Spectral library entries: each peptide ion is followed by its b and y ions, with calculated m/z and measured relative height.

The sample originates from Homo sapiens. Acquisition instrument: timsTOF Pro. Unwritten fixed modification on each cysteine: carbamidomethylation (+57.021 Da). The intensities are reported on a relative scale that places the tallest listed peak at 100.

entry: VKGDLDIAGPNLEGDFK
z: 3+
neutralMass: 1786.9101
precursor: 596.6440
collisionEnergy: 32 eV
ProductMz	Rel. Int.	annotation
294.181	32	y2
400.219	40	b4
406.729	46	b8++
409.208	97	y3
460.230	100	y8++
466.230	46	y4
595.272	39	y5
628.330	39	b6
708.356	9	y6
741.414	46	b7
752.370	30	y14++
812.451	33	b8
822.399	50	y7
869.473	51	b9
919.452	14	y8
966.525	27	b10
976.473	34	y9
1047.510	51	y10
1080.568	46	b11
1160.595	23	y11
$$$$

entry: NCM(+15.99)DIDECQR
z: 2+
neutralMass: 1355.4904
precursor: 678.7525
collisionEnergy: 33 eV
ProductMz	Rel. Int.	annotation
422.116	87	b3
463.208	100	y3
537.143	73	b4
707.278	86	y5
935.389	80	y7
1082.424	84	y8
$$$$

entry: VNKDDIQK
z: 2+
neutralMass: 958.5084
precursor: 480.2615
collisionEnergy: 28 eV
ProductMz	Rel. Int.	annotation
275.171	27	y2
388.255	30	y3
503.282	68	y4
572.267	38	b5
618.309	100	y5
685.352	29	b6
746.404	49	y6
813.410	26	b7
860.447	54	y7
$$$$